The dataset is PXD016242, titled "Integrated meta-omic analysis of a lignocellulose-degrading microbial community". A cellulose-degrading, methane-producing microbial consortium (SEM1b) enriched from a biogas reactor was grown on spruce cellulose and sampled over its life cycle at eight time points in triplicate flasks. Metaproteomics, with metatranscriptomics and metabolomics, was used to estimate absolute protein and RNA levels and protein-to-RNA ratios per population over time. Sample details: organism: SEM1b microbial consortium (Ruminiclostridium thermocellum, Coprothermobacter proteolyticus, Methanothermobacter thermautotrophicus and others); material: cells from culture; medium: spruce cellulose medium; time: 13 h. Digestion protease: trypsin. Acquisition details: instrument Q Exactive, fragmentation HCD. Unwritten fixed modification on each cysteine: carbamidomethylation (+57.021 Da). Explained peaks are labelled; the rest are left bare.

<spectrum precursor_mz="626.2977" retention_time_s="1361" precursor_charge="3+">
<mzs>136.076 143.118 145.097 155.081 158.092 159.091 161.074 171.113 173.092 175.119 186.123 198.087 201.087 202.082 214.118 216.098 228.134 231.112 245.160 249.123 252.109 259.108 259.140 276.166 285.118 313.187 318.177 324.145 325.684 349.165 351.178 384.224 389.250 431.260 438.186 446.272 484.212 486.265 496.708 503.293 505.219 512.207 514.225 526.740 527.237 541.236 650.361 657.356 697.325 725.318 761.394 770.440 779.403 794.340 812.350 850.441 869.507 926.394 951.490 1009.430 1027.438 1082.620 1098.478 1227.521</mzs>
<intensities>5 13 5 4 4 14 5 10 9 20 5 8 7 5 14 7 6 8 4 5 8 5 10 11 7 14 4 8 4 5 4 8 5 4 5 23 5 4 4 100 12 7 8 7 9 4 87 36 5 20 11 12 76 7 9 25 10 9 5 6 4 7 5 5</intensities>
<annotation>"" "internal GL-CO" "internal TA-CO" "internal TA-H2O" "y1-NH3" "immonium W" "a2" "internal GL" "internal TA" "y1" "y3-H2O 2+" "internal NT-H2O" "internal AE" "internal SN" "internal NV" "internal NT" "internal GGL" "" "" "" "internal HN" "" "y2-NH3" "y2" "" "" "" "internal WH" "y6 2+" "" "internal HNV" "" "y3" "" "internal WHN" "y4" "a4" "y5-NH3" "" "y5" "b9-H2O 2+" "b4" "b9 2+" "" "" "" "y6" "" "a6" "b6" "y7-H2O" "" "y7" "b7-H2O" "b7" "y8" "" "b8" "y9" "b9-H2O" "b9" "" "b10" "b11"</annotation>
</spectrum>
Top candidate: GMWHNVSNTAEFGGLTR (confidence 0.99)
Chemical formula: C81H121N25O25S
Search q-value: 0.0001
Precursor neutral mass: 1875.871 Da